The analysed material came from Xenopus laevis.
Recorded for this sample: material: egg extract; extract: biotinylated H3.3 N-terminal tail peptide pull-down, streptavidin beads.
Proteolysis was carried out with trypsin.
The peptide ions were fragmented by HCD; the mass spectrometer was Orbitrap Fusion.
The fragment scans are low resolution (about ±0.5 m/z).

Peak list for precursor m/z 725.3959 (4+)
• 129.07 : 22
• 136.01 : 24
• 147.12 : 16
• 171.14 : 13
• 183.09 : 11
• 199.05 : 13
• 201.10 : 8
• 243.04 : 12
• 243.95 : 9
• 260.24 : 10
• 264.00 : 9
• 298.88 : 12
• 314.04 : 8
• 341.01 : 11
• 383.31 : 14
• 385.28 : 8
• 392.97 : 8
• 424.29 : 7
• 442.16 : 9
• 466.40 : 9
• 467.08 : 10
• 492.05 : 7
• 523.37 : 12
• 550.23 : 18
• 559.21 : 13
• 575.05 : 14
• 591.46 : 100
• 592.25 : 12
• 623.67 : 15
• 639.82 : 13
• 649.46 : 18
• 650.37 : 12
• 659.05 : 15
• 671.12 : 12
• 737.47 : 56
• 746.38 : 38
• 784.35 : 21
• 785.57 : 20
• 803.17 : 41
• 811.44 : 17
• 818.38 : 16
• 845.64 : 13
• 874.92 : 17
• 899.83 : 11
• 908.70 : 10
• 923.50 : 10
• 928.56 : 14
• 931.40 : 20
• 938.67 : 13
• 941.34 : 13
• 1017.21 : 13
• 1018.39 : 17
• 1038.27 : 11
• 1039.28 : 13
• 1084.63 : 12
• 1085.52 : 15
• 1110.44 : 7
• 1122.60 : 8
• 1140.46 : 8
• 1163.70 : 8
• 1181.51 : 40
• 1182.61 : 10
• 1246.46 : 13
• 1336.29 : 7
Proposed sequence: VRDHYIFSVESTGILPPDILVSEAIK (99%)
Chemical formula: C133H212N32O40 | Error: +0.2 ppm | Intensity explained: 53% | Bond coverage: 12 of 25 | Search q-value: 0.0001 | Protein: DNA-directed RNA polymerases I and III subunit RPAC1 (polr1c.L, Q6IP84) | Species: Xenopus laevis | Stretches of unproven order: V1-Y5, S11-G13, P17-A24
Interpreted peaks: 129.07 (y1-H2O or b2(2+)), 136.01 (Y immonium), 147.12 (y1), 243.04 (y2-NH3), 260.24 (y2), 314.04 (y3-NH3), 392.97 (b6(2+)), 442.16 (y4-H2O), 466.40 (b7(2+)), 559.21 (b9(2+)), 591.46 (y11(2+)), 623.67 (b10(2+)), 671.12 (b5), 737.47 (b13-H2O(2+)), 746.38 (b13(2+)), 784.35 (b6), 803.17 (b14(2+)), 931.40 (b7), 941.34 (y18(2+)), 1018.39 (b8), 1084.63 (y10), 1181.51 (y11), 1182.61 (y11+i), 1246.46 (b10)